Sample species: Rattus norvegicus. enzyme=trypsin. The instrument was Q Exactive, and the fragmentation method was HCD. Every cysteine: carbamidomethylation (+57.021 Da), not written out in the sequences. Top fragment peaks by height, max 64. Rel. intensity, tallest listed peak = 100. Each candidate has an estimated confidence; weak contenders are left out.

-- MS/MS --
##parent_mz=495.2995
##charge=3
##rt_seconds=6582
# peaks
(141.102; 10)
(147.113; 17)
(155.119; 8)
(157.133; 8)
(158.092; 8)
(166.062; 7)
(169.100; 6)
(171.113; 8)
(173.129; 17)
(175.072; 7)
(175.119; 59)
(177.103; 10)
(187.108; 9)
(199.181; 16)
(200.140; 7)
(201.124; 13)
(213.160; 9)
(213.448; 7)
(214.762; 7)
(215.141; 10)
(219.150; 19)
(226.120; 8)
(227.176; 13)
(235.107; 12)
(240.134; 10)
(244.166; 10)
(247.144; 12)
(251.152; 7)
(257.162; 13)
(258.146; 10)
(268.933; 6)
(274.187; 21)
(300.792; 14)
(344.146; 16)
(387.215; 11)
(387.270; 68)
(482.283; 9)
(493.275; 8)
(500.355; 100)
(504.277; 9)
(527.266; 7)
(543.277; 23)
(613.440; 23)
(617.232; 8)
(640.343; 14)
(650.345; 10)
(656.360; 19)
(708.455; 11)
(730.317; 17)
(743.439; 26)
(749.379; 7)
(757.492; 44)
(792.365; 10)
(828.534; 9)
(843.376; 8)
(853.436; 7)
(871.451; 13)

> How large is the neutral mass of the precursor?
(m/z − 1.00728) × 3 = 1482.877 Da.

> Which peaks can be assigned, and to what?
175.119 = y(1); 274.187 = y(2); 387.270 = y(3); 500.355 = y(4); 613.440 = y(5); 757.492 = y(7); 828.534 = y(8); 200.140 = b(2); 543.277 = b(5); 656.360 = b(6); 871.451 = b(9); 158.092 = y(1)-NH3; 257.162 = y(2)-NH3; 853.436 = b(9)-H2O; 173.129 = SL-CO internal; 199.181 = LL-CO internal; 201.124 = SL internal; 213.160 = LV internal; 227.176 = LL internal; 240.134 = GSL-H2O internal; 258.146 = GSL internal; 344.146 = DVE internal

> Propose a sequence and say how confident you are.
AKDVELAGSLLLVR, 99%